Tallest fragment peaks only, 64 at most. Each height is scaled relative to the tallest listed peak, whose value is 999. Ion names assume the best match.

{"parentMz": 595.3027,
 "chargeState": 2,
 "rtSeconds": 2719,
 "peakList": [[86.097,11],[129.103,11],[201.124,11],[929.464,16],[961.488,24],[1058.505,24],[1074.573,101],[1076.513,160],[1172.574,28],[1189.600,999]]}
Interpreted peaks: y7 at 961.488, y8 at 1074.573, b7 at 929.464, b8 at 1058.505, a2 at 201.124, p at 1189.600, immonium L/I at 86.097
Likeliest peptide: DLMRRQEEL [90%]
Chemical formula: C48H84N16O17S
Monoisotopic mass: 1188.5921 Da
Precursor mass error: -1.1 ppm
Bond coverage: 4 of 8
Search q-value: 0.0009
Stretches of unproven order: M3-E7

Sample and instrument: The origin of the sample is Homo sapiens. Sample details: material: lung tumor tissue; clinical group: non-small cell lung carcinoma; extract: MHC class I immunoprecipitation (W6/32), eluted peptides. The peptides were not produced by a protease digestion step. The data come from orbitrap.